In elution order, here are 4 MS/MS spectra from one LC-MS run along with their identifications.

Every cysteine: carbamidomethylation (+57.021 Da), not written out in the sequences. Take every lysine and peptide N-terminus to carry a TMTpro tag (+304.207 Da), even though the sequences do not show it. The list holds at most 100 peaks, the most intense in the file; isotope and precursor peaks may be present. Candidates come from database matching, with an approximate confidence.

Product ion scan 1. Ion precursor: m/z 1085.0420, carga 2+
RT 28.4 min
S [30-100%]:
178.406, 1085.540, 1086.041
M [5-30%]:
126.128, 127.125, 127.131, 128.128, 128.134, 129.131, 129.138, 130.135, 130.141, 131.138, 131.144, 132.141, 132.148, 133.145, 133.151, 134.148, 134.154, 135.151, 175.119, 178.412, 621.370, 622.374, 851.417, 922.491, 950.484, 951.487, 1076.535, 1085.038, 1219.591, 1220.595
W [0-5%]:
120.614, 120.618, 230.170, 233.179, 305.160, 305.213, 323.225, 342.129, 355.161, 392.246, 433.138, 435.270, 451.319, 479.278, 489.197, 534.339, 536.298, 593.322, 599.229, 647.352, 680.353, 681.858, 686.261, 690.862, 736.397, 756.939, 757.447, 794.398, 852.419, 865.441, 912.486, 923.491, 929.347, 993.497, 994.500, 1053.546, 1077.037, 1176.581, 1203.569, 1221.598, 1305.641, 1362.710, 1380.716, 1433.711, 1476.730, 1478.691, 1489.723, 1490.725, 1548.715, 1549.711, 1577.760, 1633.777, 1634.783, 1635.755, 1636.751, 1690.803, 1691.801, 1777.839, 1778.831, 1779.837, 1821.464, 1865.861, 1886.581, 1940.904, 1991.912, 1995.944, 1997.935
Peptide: SSGGSGGGVPEQEDSVLFR, 99%
Backbone bonds with an ion: 15 of 18; Organism: Homo sapiens; Specificity: one end was not made by the enzyme; Stretches of unproven order: P10-E11, L17-F18
Labelled peaks: 126.128 (tag reporter), 127.125 (tag reporter), 127.131 (tag reporter), 128.128 (tag reporter), 128.134 (tag reporter), 129.131 (tag reporter), 129.138 (tag reporter), 130.135 (tag reporter), 130.141 (tag reporter), 131.138 (tag reporter), 131.144 (tag reporter), 132.141 (tag reporter), 132.148 (tag reporter), 133.145 (tag reporter), 133.151 (tag reporter), 134.148 (tag reporter), 134.154 (tag reporter), 135.151 (tag reporter), 175.119 (y1), 305.160 (y2-NH3), 305.213 (cleaved tag), 355.161 (internal PEQ), 392.246 (b1), 435.270 (y3), 479.278 (b2), 534.339 (y4), 536.298 (b3), 593.322 (b4), 599.229 (internal PEQED), 621.370 (y5), 622.374 (y5 isotope), 680.353 (b5), 686.261 (internal PEQEDS), 736.397 (y6), 794.398 (b7), 851.417 (b8), 852.419 (b8 isotope), 865.441 (y7), 922.491 (a9), 923.491 (a9 isotope), 950.484 (b9), 951.487 (b9 isotope), 993.497 (y8), 994.500 (y8 isotope), 1076.535 (parent-NH3++), 1077.037 (parent-NH3++ isotope), 1085.038 (parent++), 1176.581 (b11), 1219.591 (y10), 1220.595 (y10 isotope), 1221.598 (y10 2nd isotope), 1489.723 (y14), 1548.715 (b14), 1633.777 (y16), 1634.783 (y16 isotope), 1635.755 (b15), 1636.751 (b15 isotope), 1690.803 (y17), 1777.839 (y18)

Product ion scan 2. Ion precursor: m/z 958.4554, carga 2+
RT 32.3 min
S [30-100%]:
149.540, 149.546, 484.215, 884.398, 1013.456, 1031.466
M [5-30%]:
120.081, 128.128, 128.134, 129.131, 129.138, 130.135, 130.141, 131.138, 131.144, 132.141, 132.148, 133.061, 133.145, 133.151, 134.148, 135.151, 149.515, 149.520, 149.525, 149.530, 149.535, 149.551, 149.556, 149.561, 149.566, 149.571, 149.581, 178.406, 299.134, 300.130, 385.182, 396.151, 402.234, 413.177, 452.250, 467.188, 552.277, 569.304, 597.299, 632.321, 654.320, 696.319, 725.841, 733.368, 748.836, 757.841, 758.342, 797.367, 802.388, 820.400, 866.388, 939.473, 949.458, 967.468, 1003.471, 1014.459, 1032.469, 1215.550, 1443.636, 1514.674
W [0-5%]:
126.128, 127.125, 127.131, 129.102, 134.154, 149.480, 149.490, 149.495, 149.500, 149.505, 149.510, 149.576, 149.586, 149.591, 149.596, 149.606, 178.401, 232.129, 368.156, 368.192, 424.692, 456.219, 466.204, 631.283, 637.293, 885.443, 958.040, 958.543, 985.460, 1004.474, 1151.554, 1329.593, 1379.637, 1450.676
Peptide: M[Oxidation]EDTSFPSGGNAIGVN, 99%
Backbone bonds with an ion: 10 of 15; Organism: Homo sapiens; Specificity: one end was not made by the enzyme; Stretches of unproven order: E2-D3, P7-S8, I13-G14, V15-N16
Labelled peaks: 120.081 (F immonium), 126.128 (tag reporter), 127.125 (tag reporter), 127.131 (tag reporter), 128.128 (tag reporter), 128.134 (tag reporter), 129.131 (tag reporter), 129.138 (tag reporter), 130.135 (tag reporter), 130.141 (tag reporter), 131.138 (tag reporter), 131.144 (tag reporter), 132.141 (tag reporter), 132.148 (tag reporter), 133.145 (tag reporter), 133.151 (tag reporter), 134.148 (tag reporter), 134.154 (tag reporter), 135.151 (tag reporter), 232.129 (y2), 299.134 (internal PSGG), 300.130 (internal GGNA), 402.234 (y4), 413.177 (internal PSGGN), 452.250 (b1), 484.215 (internal PSGGNA), 632.321 (b3-CH4SO), 696.319 (b3), 733.368 (b4-CH4SO), 797.367 (b4), 820.400 (b5-CH4SO), 866.388 (b5-H2O), 884.398 (b5), 885.443 (y10), 967.468 (b6-CH4SO), 1003.471 (a6), 1004.474 (a6 isotope), 1013.456 (b6-H2O), 1014.459 (b6-H2O isotope), 1031.466 (b6), 1032.469 (b6 isotope), 1151.554 (b8-CH4SO), 1215.550 (b8), 1329.593 (b10), 1379.637 (b11-CH4SO), 1443.636 (b11), 1450.676 (b12-CH4SO), 1514.674 (b12)

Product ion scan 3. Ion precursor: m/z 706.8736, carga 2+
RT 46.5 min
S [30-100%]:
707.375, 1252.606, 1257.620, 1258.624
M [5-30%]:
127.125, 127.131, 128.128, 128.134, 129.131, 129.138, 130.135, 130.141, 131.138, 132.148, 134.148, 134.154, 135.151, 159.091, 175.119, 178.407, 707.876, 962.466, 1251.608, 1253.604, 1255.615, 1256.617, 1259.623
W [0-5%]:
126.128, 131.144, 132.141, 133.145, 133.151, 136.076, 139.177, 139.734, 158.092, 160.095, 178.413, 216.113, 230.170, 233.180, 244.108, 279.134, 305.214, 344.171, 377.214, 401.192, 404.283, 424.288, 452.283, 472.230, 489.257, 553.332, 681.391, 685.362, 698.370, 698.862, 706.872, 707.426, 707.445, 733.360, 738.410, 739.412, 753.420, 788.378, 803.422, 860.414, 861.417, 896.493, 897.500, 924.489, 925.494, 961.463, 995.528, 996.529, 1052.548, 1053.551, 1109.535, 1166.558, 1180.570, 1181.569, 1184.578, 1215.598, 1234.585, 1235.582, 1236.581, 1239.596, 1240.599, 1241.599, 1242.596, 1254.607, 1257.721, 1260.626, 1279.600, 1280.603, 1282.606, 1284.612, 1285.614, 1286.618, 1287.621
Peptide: FTQGWAGWR, 90%
Backbone bonds with an ion: 8 of 8; Organism: Homo sapiens; Specificity: one end was not made by the enzyme; Stretches of unproven order: none
Labelled peaks: 126.128 (tag reporter), 127.125 (tag reporter), 127.131 (tag reporter), 128.128 (tag reporter), 128.134 (tag reporter), 129.131 (tag reporter), 129.138 (tag reporter), 130.135 (tag reporter), 130.141 (tag reporter), 131.138 (tag reporter), 131.144 (tag reporter), 132.141 (tag reporter), 132.148 (tag reporter), 133.145 (tag reporter), 133.151 (tag reporter), 134.148 (tag reporter), 134.154 (tag reporter), 135.151 (tag reporter), 158.092 (y1-NH3), 159.091 (W immonium), 160.095 (W immonium isotope), 175.119 (y1), 305.214 (cleaved tag), 344.171 (y2-NH3), 401.192 (y3-NH3), 424.288 (a1), 452.283 (b1), 472.230 (y4-NH3), 489.257 (y4), 553.332 (b2), 681.391 (b3), 706.872 (parent++), 738.410 (b4), 739.412 (b4 isotope), 860.414 (y7), 896.493 (a5), 924.489 (b5), 961.463 (y8), 995.528 (b6), 1052.548 (b7)

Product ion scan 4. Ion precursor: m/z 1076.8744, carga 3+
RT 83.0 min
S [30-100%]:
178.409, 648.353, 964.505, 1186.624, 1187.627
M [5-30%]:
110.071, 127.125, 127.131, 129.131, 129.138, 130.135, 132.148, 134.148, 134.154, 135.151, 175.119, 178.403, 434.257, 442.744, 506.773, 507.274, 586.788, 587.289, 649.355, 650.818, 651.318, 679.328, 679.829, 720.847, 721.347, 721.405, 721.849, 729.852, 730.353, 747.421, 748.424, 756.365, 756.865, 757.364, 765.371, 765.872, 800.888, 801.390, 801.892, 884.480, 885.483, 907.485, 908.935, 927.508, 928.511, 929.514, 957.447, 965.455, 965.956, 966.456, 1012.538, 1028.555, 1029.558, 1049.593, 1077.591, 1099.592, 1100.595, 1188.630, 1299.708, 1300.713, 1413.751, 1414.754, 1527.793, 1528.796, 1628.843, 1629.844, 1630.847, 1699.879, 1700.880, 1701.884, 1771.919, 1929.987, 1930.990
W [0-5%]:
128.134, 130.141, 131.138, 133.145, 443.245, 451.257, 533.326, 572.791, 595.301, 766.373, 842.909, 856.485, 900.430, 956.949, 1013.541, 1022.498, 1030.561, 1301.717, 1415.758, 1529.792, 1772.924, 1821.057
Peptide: EVDVHQCQGTAATNNISATPTFLFFR, 99%
Backbone bonds with an ion: 20 of 25; Organism: Homo sapiens; Specificity: one end was not made by the enzyme; Stretches of unproven order: P20-F25
Labelled peaks: 110.071 (H immonium), 127.125 (tag reporter), 127.131 (tag reporter), 128.134 (tag reporter), 129.131 (tag reporter), 129.138 (tag reporter), 130.135 (tag reporter), 130.141 (tag reporter), 131.138 (tag reporter), 132.148 (tag reporter), 133.145 (tag reporter), 134.148 (tag reporter), 134.154 (tag reporter), 135.151 (tag reporter), 175.119 (y1), 434.257 (b1), 442.744 (b5++), 443.245 (b5++ isotope), 506.773 (b6++), 507.274 (b6++ isotope), 533.326 (b2), 586.788 (b7++), 587.289 (b7++ isotope), 648.353 (b3), 649.355 (b3 isotope), 650.818 (b8++), 651.318 (b8++ isotope), 679.328 (b9++), 679.829 (b9++ isotope), 720.847 (b10-H2O++), 721.347 (b10-H2O++ isotope), 721.849 (b10-H2O++ 2nd isotope), 729.852 (b10++), 730.353 (b10++ isotope), 747.421 (b4), 748.424 (b4 isotope), 756.365 (b11-H2O++), 756.865 (b11-H2O++ isotope), 757.364 (b11-H2O++ 2nd isotope), 765.371 (b11++), 765.872 (b11++ isotope), 766.373 (b11++ 2nd isotope), 800.888 (b12++), 801.390 (b12++ isotope), 801.892 (b12++ 2nd isotope), 856.485 (a5), 884.480 (b5), 885.483 (b5 isotope), 927.508 (y7), 928.511 (y7 isotope), 929.514 (y7 2nd isotope), 956.949 (b15-NH3++), 957.447 (b15-NH3++ isotope), 965.455 (b15++), 965.956 (b15++ isotope), 966.456 (b15++ 2nd isotope), 1012.538 (b6), 1013.541 (b6 isotope), 1028.555 (y8), 1029.558 (y8 isotope), 1030.561 (y8 2nd isotope), 1099.592 (y9), 1100.595 (y9 isotope), 1186.624 (y10), 1187.627 (y10 isotope), 1188.630 (y10 2nd isotope), 1299.708 (y11), 1300.713 (y11 isotope), 1301.717 (y11 2nd isotope), 1413.751 (y12), 1414.754 (y12 isotope), 1415.758 (y12 2nd isotope), 1527.793 (y13), 1528.796 (y13 isotope), 1529.792 (y13 2nd isotope), 1628.843 (y14), 1629.844 (y14 isotope), 1630.847 (y14 2nd isotope), 1699.879 (y15)

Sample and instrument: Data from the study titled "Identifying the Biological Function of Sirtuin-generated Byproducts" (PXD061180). The sample comes from Homo sapiens. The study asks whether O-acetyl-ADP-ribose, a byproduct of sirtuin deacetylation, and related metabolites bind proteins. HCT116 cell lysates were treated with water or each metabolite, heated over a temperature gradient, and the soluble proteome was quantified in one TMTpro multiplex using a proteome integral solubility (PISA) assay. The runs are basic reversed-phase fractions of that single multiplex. Recorded for this sample: strain: HCT116; material: cell lysate; extract: soluble fraction after 48-58 °C heat gradient; multiplexed treatments: water control, O-acetyl-ADP-ribose, ADP-ribose, nicotinamide, NAD, AMP (1 mM each). Digest: trypsin. Tandem mass spectra were obtained on Orbitrap Fusion Lumos by means of HCD fragmentation.